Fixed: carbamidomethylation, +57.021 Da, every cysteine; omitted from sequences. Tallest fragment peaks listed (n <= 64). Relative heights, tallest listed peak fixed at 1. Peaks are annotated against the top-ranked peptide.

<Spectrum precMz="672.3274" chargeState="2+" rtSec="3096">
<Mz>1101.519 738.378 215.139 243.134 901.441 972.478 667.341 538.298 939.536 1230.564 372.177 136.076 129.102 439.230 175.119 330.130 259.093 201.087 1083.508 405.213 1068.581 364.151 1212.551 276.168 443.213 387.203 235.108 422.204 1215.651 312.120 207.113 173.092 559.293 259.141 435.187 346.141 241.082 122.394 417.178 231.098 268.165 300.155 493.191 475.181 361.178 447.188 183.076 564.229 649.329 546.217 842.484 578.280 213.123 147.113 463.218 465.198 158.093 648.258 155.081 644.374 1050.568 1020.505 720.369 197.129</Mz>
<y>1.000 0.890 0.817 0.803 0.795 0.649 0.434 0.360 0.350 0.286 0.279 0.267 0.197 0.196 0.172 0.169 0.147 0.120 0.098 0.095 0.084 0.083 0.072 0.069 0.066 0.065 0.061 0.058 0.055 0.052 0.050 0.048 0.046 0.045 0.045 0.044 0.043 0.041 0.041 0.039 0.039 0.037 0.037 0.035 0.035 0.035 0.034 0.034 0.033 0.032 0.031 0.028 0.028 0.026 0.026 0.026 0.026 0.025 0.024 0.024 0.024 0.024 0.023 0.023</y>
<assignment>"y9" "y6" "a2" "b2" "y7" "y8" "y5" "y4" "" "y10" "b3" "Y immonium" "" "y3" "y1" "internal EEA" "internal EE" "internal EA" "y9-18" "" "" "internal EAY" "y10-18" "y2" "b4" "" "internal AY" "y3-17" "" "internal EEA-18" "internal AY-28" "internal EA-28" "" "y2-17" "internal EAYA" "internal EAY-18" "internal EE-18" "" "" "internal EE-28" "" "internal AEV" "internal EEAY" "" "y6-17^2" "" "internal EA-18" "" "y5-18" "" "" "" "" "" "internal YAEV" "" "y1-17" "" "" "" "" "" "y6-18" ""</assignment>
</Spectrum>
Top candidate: IEEAYAEVYTR (0.99)
Molecular formula: C60H90N14O21 | Calculated mass: 1342.6405 Da | Precursor error: -0.2 ppm | Matched intensity: 86% | Backbone bonds with an ion: 10 of 10 | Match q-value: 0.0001 | From protein: Phosphoribosylaminoimidazole-succinocarboxamide synthase (purC, A0A857DIU4) | Order taken from the database: none

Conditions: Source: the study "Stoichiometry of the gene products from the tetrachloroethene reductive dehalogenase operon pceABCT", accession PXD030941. The sample was sourced from Dehalobacter restrictus. Cleaved with trypsin. Instrument and fragmentation method: Orbitrap Exploris 480, HCD.